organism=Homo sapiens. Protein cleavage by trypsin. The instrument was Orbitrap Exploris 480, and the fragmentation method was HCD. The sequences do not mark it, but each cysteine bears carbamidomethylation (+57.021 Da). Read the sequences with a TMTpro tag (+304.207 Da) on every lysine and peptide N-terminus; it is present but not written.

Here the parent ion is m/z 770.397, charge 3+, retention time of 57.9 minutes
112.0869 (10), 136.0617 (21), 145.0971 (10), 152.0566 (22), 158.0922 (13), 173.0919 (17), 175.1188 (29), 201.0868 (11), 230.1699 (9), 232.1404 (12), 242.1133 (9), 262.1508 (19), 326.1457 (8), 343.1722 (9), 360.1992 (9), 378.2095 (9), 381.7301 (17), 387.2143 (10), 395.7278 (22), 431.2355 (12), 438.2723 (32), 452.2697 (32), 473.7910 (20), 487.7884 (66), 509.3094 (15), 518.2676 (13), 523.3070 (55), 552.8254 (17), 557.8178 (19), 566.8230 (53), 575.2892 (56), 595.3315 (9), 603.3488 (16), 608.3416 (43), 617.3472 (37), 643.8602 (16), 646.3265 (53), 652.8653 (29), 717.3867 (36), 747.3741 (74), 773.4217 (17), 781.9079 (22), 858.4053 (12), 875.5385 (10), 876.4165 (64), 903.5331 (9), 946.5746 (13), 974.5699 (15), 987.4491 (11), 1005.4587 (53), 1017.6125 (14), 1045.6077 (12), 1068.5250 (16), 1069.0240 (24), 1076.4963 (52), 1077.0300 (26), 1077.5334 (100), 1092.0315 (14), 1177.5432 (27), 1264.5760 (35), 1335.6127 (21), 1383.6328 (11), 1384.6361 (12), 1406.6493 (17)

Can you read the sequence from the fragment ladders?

The uncharged mass of the precursor at m/z 770.397 (3+) is 2308.169 Da.

y ladder (C-terminus first), start = water + proton (19.018):
y1 175.1188: +156.1010 = R
y2 232.1404: +57.0216 = G
y3 360.1992: +128.0588 = Q
y4 431.2355: +71.0363 = A
y5 518.2676: +87.0321 = S
y6 575.2892: +57.0216 = G
y7 646.3265: +71.0373 = A
y8 747.3741: +101.0476 = T
y9 876.4165: +129.0424 = E
y10 1005.4587: +129.0422 = E
y11 1076.4963: +71.0376 = A
y12 1177.5432: +101.0469 = T
y13 1264.5760: +87.0328 = S
y14 1335.6127: +71.0367 = A
y15 1406.6493: +71.0366 = A
Step from the final y ion to the whole peptide (MH+): 902.53 = an unresolved gap

b ions in order from the N-terminus, measured from a proton (1.007):
b ion 903.5331: +902.5258 = an unresolved gap
b ion 974.5699: +71.0368 = A
b ion 1045.6077: +71.0378 = A

These steps get as far as <gap 902.5258>AASTAEETAGSAQGR, leaving the gaps open.

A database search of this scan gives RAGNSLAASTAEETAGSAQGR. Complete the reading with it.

[TMTpro]-RAGNSL weighs 902.526, for the gap of 902.5258.
Whole peptide: calculated 2308.169 Da, measured 2308.169.

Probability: 99%
Fragment annotation: 112.0869 R-NH3 immonium; 145.0971 TA-CO internal; 158.0922 y1-NH3; 173.0919 TA internal; 175.1188 y1; 201.0868 AE internal; 232.1404 y2; 343.1722 y3-NH3; 360.1992 y3; 387.2143 b5-NH3++; 395.7278 b5++; 431.2355 y4; 452.2697 b6++; 487.7884 b7++; 518.2676 y5; 523.3070 b8++; 557.8178 b9-H2O++; 566.8230 b9++; 575.2892 y6; 608.3416 b10-H2O++; 617.3472 b10++; 643.8602 b11-H2O++; 646.3265 y7; 652.8653 b11++; 717.3867 b12++; 747.3741 y8; 773.4217 b5-NH3; 781.9079 b13++; 858.4053 y9-H2O; 875.5385 a6; 876.4165 y9; 903.5331 b6; 946.5746 a7; 974.5699 b7; 987.4491 y10-H2O; 1005.4587 y10; 1017.6125 a8; 1045.6077 b8; 1076.4963 y11; 1177.5432 y12; 1264.5760 y13; 1335.6127 y14; 1406.6493 y15